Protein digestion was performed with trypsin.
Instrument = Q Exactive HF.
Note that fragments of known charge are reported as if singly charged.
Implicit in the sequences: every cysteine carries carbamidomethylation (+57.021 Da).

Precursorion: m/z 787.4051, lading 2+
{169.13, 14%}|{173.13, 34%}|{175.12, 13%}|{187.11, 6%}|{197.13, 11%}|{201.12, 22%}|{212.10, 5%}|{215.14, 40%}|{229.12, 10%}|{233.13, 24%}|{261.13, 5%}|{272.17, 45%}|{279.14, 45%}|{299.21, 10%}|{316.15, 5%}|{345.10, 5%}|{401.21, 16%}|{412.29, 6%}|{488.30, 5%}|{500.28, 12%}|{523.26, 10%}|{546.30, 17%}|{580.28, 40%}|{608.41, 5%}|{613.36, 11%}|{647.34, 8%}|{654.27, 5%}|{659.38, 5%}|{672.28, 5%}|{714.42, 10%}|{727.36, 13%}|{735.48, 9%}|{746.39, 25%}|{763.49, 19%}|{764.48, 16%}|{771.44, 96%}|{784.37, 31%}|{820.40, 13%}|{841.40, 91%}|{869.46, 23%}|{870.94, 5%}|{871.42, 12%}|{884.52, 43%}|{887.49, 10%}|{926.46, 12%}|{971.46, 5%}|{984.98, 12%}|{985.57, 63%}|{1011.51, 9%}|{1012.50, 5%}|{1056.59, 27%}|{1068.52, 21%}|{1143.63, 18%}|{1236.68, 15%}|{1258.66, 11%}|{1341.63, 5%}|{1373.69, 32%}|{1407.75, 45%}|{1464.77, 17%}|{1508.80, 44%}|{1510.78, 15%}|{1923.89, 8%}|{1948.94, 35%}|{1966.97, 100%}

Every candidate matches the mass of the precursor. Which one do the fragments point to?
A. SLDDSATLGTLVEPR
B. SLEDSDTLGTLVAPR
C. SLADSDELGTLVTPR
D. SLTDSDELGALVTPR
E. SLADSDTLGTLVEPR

Answer: A

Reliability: 99%
Interpreted peaks: 175.12: y1+, 272.17: y2+, 401.21: y3+, 500.28: y4+, 613.36: y5+, 714.42: y6+, 771.44: y7+, 884.52: y8+, 985.57: y9+, 1056.59: y10+, 1143.63: y11+, 1258.66: y12+, 1373.69: y13+, 201.12: b2+, 316.15: b3+, 672.28: b7-H2O+, 173.13: a2+